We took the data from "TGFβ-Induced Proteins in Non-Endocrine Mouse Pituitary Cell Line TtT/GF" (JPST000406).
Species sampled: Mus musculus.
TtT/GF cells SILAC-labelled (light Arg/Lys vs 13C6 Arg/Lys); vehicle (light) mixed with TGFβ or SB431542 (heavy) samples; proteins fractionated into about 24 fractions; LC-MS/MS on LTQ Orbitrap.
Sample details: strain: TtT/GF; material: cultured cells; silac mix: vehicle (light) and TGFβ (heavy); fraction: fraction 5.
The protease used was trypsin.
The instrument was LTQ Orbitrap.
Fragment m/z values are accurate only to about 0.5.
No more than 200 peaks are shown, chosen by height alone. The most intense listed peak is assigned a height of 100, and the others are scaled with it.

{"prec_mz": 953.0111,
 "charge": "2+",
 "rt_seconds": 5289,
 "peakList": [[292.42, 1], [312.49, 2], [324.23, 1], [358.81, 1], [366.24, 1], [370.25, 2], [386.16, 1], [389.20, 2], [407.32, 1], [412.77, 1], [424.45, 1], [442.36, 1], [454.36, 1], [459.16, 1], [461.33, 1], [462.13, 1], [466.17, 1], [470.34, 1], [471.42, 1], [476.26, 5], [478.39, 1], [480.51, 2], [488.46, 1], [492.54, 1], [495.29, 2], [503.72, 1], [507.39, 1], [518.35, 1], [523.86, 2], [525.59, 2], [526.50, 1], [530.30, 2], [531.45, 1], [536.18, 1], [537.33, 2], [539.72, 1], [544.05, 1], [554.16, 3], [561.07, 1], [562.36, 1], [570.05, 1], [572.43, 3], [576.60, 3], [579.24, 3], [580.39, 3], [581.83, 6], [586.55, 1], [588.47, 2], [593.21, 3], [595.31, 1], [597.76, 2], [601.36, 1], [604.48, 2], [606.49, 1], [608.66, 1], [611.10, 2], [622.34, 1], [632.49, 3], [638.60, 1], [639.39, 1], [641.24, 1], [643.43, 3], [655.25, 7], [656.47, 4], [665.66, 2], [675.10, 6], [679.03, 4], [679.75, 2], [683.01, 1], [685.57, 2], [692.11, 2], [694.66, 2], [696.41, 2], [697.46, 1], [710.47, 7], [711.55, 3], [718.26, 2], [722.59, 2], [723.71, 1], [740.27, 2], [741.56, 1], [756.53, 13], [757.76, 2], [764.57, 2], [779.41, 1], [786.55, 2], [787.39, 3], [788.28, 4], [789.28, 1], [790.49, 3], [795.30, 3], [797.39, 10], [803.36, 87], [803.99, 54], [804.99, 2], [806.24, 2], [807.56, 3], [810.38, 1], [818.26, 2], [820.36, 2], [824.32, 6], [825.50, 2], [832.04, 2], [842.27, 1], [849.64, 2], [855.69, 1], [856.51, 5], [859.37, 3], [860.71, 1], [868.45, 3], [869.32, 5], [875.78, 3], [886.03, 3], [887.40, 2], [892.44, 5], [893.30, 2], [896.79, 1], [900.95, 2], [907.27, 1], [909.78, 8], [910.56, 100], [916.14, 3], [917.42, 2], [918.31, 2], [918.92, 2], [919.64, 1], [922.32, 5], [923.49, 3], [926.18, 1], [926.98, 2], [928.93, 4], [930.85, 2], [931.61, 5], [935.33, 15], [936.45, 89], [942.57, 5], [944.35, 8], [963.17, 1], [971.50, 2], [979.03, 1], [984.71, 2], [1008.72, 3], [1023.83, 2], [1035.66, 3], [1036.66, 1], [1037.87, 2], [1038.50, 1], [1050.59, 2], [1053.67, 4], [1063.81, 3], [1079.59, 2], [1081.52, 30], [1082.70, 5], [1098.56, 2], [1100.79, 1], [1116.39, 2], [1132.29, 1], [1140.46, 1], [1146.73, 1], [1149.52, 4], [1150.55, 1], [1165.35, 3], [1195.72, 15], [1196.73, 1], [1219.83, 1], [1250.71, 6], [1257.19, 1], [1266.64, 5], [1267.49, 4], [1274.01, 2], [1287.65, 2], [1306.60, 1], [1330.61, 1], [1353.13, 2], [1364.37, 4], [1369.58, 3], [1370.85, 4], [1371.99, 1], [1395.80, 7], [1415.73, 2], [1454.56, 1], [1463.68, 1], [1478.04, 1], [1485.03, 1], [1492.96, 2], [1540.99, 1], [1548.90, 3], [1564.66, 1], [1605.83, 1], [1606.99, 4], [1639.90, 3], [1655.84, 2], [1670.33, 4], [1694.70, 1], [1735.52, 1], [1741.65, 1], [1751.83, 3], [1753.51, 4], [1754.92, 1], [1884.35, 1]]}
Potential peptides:
#1 WLPLEANPEVTNQFLK[Label:13C(6)] (confident)
Modifications: a heavy SILAC label on K16 | Calculated monoisotopic mass: 1904.0139 Da | Mass error: -3.3 ppm | Cleavages seen: 8 of 15 | Measured neutral mass: 1904.008 Da | Stretches of unproven order: W1-L2, P3-L4, P8-V10, N12-F14, L15-K16
Identified fragments: b6 = 710.47; b6 isotope = 711.55; y6 = 756.53; y14^2 = 803.36; b7-NH3 = 807.56; precursor-H2O^2 = 944.35; y9 = 1081.52; y9 isotope = 1082.70; b10 = 1149.52; b10 isotope = 1150.55; y10 = 1195.72; y10 isotope = 1196.73; b11 = 1250.71; y11 = 1266.64; y11 isotope = 1267.49; y12 = 1395.80; b14 = 1639.90